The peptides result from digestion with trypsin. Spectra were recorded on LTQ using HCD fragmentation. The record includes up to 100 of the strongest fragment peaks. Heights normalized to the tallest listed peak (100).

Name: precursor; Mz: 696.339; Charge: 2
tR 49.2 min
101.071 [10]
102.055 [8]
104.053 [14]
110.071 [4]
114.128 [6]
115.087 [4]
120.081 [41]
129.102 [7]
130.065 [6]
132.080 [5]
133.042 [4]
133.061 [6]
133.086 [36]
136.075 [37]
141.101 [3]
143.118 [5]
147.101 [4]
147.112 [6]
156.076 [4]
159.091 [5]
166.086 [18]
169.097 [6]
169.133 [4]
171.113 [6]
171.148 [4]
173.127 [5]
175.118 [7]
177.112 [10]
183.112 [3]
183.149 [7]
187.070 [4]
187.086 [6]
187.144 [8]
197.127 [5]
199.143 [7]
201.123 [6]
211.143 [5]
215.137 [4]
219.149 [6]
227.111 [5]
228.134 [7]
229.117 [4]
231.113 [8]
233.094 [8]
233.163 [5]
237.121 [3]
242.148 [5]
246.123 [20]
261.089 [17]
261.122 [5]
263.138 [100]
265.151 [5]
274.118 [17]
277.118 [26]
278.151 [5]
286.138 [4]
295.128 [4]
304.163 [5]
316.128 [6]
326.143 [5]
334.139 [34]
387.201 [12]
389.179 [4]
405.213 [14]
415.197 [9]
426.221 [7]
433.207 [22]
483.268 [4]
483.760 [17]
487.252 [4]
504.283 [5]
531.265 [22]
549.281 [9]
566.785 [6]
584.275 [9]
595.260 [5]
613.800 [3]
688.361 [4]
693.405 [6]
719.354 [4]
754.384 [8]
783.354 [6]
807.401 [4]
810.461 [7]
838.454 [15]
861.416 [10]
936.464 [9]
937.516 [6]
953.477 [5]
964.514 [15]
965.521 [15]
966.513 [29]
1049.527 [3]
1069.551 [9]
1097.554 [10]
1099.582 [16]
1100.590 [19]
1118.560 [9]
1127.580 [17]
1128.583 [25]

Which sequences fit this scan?
SWTRPPIQMEF (confidence 98%)

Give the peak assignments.
101.071 -> Q immonium, 102.055 -> E immonium, 104.053 -> M immonium, 120.081 -> F immonium, 159.091 -> W immonium, 166.086 -> y1, 246.123 -> a2, 274.118 -> b2, 277.118 -> y2-H2O, 295.128 -> y2, 483.760 -> b8^2, 531.265 -> b4, 549.281 -> b9^2, 613.800 -> b10^2, 810.461 -> a7, 838.454 -> b7, 861.416 -> y7, 966.513 -> b8, 1097.554 -> b9, 1118.560 -> y9

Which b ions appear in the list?
b2, b4, b7, b8, b9 and b10.